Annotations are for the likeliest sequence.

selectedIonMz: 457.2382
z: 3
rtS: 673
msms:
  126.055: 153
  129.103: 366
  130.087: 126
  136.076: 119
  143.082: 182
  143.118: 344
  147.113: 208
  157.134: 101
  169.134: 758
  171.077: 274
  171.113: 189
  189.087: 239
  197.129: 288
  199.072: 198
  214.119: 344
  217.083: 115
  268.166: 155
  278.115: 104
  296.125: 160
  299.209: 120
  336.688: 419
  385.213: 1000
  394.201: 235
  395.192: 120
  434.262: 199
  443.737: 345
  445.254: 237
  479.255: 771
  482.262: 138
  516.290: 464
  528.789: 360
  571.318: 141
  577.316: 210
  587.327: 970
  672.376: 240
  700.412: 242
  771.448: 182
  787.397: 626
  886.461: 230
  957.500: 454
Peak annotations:
- 129.103: y_1-H2O
- 130.087: y_1-NH3
- 143.118: internal-VA-CO
- 147.113: y_1
- 169.134: internal-PV-CO
- 171.113: internal-VA
- 189.087: a_2
- 197.129: internal-PV
- 199.072: b_2-H2O
- 217.083: b_2
- 268.166: internal-PVA
- 296.125: b_3-H2O
- 336.688: y_6²⁺
- 385.213: y_11³⁺
- 394.201: y_7²⁺
- 395.192: b_4-H2O
- 434.262: y_4
- 443.737: y_8²⁺
- 479.255: y_9²⁺
- 482.262: internal-PVAVD
- 528.789: y_10²⁺
- 571.318: y_5
- 577.316: y_11²⁺
- 672.376: y_6
- 787.397: y_7
- 886.461: y_8
- 957.500: y_9
Best match: ESPVAVDTHSTVK
Confidence: high
Lower-ranked matches: none
Mods: none
Formula: C58H96N16O22
Share of listed intensity explained: 71%
Cleavages seen: 9 of 12
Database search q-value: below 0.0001
Species: Methanococcus maripaludis
Stretches of unproven order: E1-S2, S10-V12
Likely also present: AAAIAAGVNR [z=2] - b_2 143.082, b_3 214.119, y_4 445.254, y_5 516.290, y_6 587.327, y_7 700.412, y_8 771.448

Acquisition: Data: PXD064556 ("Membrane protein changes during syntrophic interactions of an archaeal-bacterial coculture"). Species in the dataset: Nitratidesulfovibrio vulgaris str. Hildenborough and Methanococcus maripaludis S2. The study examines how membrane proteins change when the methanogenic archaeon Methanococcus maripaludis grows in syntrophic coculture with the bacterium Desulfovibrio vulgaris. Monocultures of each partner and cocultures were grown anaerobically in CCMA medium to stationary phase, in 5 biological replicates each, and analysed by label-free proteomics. Digested with trypsin. The instrument in this experiment was Orbitrap Exploris 480; ions were fragmented by HCD.